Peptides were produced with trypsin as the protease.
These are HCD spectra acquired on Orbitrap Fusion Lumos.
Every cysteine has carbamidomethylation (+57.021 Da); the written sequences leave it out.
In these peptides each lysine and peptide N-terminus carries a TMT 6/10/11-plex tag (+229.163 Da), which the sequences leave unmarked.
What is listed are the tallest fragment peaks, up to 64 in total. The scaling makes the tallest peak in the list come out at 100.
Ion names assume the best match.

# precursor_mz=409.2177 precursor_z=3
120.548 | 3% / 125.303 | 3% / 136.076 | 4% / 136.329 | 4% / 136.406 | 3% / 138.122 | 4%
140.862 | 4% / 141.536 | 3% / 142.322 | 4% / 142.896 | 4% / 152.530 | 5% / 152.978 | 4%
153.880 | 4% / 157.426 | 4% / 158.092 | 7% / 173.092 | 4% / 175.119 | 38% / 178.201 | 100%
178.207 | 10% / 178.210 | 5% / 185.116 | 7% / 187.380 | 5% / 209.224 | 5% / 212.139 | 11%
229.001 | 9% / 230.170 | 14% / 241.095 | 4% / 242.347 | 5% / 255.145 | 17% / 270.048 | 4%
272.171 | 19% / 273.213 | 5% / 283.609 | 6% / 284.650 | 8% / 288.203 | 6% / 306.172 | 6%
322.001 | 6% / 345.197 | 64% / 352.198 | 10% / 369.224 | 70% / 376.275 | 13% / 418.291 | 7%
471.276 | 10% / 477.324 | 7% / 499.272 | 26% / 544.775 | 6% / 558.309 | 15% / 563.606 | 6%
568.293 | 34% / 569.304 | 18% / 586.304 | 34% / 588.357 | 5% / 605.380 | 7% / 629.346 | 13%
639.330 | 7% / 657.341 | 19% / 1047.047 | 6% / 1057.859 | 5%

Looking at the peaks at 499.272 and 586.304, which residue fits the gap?
The gap is 87.032, which matches serine (S), residue mass 87.032.

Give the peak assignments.
y3	369.224
b1	345.197
y1	175.119
b4	586.304
b4-18	568.293
b3	499.272
b5	657.341
y2	272.171
y5	569.304
y2-17	255.145
a4	558.309
cleaved tag	230.170
a5	629.346
y3-17	352.198
a3	471.276
y1-17	158.092
y3(2+)	185.116
b5-18	639.330

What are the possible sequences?
DPGSAAEPPR
Confidence: confident, 99%

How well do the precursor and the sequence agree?
Against the calculated m/z of 409.2173, the error is +0.9 ppm.

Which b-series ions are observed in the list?
b1, b3, b4 and b5.